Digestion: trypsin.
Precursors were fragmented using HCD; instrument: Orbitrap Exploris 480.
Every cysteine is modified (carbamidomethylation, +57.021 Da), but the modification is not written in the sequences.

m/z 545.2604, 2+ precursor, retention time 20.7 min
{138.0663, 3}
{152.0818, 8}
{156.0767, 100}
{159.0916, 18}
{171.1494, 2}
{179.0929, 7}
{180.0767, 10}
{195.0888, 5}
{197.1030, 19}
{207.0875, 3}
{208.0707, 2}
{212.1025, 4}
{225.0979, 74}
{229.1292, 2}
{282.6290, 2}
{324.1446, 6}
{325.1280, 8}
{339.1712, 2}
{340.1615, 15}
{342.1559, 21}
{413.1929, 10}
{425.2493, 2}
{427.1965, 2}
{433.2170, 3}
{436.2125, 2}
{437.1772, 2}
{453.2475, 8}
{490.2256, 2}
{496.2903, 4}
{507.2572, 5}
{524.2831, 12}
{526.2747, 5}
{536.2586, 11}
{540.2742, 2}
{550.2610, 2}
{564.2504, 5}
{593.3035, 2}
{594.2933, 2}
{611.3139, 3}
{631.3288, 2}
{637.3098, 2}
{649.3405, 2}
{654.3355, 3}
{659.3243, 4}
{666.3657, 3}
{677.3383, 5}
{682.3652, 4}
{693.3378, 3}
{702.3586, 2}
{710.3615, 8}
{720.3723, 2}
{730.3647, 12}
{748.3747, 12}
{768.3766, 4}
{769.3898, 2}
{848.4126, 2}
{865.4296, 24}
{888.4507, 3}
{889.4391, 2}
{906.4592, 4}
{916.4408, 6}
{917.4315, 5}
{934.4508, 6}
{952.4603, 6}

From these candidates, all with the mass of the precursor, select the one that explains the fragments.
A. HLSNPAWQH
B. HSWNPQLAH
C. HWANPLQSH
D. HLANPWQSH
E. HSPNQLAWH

HSPNQLAWH, candidate E. Count of matched b and y ions: 3 for A, 6 for B, 4 for C, 3 for D and 16 for E.

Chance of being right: 0.90
Identified fragments: y1-H2O 138.0663; y1 156.0767; imm(W) 159.0916; a2 197.1030; b2-H2O 207.0875; internal-PN 212.1025; b2 225.0979; b5(2+) 282.6290; y2-H2O 324.1446; b6(2+) 339.1712; internal-PNQ 340.1615; y2 342.1559; y3 413.1929; y7(2+) 433.2170; internal-PNQL 453.2475; internal-PNQLA 524.2831; y4 526.2747; precursor-H2O(2+) 536.2586; b5 564.2504; y5-NH3 637.3098; a6 649.3405; y5 654.3355; b6-H2O 659.3243; b6 677.3383; internal-PNQLAW 710.3615; a7 720.3723; b7-H2O 730.3647; b7 748.3747; y6 768.3766; y7 865.4296; a8 906.4592; b8-H2O 916.4408; b8-NH3 917.4315; b8 934.4508; y8 952.4603